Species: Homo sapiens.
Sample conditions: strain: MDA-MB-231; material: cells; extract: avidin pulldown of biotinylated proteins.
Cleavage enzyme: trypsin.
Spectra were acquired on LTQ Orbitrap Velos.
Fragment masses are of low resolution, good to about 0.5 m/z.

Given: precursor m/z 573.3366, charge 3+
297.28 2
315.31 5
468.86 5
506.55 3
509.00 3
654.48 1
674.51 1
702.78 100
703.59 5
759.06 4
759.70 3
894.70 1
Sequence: NSIPVSPVRPKPIE[+57.0215]K
Estimated probability: 25%
Could also be: NSIPVSPVRPK[+57.0215]PIEK (prob. 10%)
Measured neutral mass: 1716.988 Da
Explained peaks, taking the likeliest candidate: [(702.78, "y12^2"), (468.86, "y12^3"), (759.06, "y13^2"), (506.55, "y13^3"), (297.28, "b3-H2O")]